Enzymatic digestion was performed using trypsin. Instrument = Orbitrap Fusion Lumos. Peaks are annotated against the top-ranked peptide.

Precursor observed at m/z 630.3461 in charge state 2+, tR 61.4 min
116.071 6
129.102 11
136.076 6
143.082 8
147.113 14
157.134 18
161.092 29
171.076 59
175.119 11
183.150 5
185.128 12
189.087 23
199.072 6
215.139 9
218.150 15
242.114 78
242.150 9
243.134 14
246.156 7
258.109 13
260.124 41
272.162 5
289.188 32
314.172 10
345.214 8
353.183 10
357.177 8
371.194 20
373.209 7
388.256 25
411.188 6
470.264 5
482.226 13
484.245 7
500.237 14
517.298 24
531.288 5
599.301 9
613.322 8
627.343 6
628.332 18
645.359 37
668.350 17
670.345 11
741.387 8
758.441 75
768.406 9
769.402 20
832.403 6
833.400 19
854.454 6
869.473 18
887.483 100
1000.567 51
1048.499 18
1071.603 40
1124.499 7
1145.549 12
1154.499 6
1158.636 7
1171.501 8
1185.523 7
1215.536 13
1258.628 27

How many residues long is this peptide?
Residue count: 12.

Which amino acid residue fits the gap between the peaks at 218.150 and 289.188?
Delta = 71.038; match: alanine (A) (residue mass 71.037).

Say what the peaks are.
y(8) (887.483), b(3)-H2O (242.114), y(7) (758.441), b(2)-H2O (171.076), y(9) (1000.567), b(3) (260.124), y(10) (1071.603), y(6) (645.359), y(3) (289.188), a(2) (161.092), y(4) (388.256), y(5) (517.298), b(2) (189.087), ELQ internal (371.194), y(6)-NH3 (628.332), y(8)-H2O (869.473), AL-CO internal (157.134), y(2) (218.150), y(1) (147.113), ELQE internal (500.237), LE internal (243.134), QE internal (258.109), AL internal (185.128), y(1)-H2O (129.102), ELQ-H2O internal (353.183), ALE internal (314.172), LE-CO internal (215.139), LQ internal (242.150), QEV internal (357.177), AA internal (143.082), a(4) (345.214), b(4) (373.209), b(5)-H2O (484.245), y(11) (1158.636), y(6)-H2O (627.343), y(3)-NH3 (272.162), LQEV internal (470.264)

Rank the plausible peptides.
TSALELQEVAAK (almost certain)

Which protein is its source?
Thiolase N-terminal domain-containing protein (g.26130, A0A1B6GZ17, Cuerna arida), residues 28 to 39.

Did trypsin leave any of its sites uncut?
It has none.

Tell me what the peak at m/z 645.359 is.
The signal at m/z 645.359 corresponds to y(6), namely the last 6 residues (QEVAAK), charge 1+.